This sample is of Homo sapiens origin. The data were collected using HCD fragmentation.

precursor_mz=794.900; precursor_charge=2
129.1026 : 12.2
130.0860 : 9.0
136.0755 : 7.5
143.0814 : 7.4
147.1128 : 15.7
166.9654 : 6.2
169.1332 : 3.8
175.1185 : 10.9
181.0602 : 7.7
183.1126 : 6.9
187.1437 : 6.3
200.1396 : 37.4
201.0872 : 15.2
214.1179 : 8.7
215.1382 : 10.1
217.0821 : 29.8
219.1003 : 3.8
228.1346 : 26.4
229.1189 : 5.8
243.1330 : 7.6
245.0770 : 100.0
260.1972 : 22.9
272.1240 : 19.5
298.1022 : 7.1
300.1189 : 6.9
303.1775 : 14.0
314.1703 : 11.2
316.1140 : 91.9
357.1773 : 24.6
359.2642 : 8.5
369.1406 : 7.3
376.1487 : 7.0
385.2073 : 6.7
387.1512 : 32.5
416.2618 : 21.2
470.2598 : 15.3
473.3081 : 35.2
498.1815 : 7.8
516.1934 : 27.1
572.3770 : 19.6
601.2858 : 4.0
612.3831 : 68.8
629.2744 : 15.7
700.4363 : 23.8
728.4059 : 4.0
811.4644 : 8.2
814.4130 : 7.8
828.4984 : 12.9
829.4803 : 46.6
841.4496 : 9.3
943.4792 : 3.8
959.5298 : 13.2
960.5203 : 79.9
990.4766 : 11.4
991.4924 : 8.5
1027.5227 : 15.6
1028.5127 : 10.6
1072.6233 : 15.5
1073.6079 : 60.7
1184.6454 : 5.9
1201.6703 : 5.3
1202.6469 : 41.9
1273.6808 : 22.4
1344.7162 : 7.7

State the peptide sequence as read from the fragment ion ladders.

Precursor record: m/z 794.900 | charge 2+ | neutral mass 1587.785 Da.

The y ladder begins at 19.018 (water plus a proton) and is read from the C-terminus:
y1 147.1128: +128.0950 = K
y2 260.1972: +113.0844 = L/I
y3 359.2642: +99.0670 = V
y4 473.3081: +114.0439 = N
y5 572.3770: +99.0689 = V
y6 700.4363: +128.0593 = Q
y7 829.4803: +129.0440 = perhaps E
y8 960.5203: +131.0400 = M
y9 1073.6079: +113.0876 = L/I
y10 1202.6469: +129.0390 = E
y11 1273.6808: +71.0339 = A
y12 1344.7162: +71.0354 = A
Delta mass, final y ion to intact peptide (MH+): 244.08 = a gap (could be D + E, or M(+15.99) + P, in either order)

In the b series, reading runs from the N-terminus and begins at a proton (1.007):
b2 245.0770: +244.0697 = a gap (could be D + E, or M(+15.99) + P, in either order)
b3 316.1140: +71.0370 = A
b4 387.1512: +71.0372 = A
b5 516.1934: +129.0422 = E
b6 629.2744: +113.0810 = L/I

From these steps alone: [gap 244.0697]AAELM[gap 129.0440]QVNVLK. Mass does not tell L from I, so L stands for either.

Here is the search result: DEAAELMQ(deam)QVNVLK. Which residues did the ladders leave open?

244.0697 = DE (calculated 244.070)
129.0440 = Q(deam) (calculated 129.043)
The peptide's calculated mass is 1587.781 Da.

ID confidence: secure
Annotation:
ion	m/z
y1-H2O	129.10
y1-NH3	130.09
int. AA	143.08
y1	147.11
int. QV-CO	200.14
int. EA	201.09
int. VN	214.12
int. EL-CO	215.14
a2	217.08
int. QV	228.13
int. EL	243.13
b2	245.08
y2	260.20
int. EAA	272.12
b3-H2O	298.10
int. AEL	314.17
b3	316.11
int. Q(deam)QV	357.18
y3	359.26
b4-H2O	369.14
int. AAEL	385.21
b4	387.15
y4	473.31
b5-H2O	498.18
b5	516.19
y5	572.38
a6	601.29
b6	629.27
y6	700.44
y7	829.48
y8	960.52
y9	1073.61
y10-H2O	1184.65
y10	1202.65
y11	1273.68
y12	1344.72